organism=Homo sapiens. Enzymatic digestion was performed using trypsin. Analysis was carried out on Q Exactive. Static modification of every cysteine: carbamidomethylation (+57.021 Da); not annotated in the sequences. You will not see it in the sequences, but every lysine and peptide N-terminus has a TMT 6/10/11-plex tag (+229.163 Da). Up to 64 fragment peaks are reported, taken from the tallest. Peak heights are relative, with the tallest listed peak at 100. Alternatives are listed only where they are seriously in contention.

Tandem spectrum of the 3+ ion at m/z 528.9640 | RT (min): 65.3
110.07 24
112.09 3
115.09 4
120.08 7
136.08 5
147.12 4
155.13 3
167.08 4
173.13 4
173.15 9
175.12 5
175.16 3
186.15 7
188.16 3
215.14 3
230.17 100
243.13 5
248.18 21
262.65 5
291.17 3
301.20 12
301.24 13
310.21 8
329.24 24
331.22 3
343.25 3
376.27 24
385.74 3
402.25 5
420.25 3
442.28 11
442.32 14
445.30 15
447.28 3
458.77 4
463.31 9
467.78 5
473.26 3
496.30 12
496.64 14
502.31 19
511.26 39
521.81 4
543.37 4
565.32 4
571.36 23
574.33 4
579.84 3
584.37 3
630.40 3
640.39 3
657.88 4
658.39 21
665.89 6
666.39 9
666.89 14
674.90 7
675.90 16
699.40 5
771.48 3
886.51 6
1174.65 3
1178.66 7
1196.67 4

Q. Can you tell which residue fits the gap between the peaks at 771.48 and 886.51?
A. Taking the difference yields 115.03, in agreement with aspartate (D), residue mass 115.03.

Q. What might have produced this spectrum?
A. VLESLDRS(ph)K
Match confidence: 0.99
Other possibilities: none

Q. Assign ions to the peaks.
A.
* 112.09 = immonium R-NH3
* 230.17 = tag ion
* 301.20 = y3-H3PO4++
* 301.24 = a1
* 329.24 = b1
* 376.27 = y1
* 442.32 = b2
* 445.30 = y2-H3PO4
* 458.77 = y6-H3PO4++
* 496.30 = precursor-H3PO4+++
* 496.64 = precursor-H3PO4+++ 13C
* 521.81 = b7++
* 543.37 = a3
* 571.36 = b3
* 579.84 = y8-H3PO4++
* 630.40 = a4
* 640.39 = b4-H2O
* 658.39 = b4
* 771.48 = b5
* 886.51 = b6

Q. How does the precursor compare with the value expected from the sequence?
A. The computed m/z is 528.9636; the error is therefore +0.8 ppm.

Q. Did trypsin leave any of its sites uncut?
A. 1, after R7.

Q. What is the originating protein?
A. BRI3-binding protein (BRI3BP, Q8WY22), residues 241 to 249.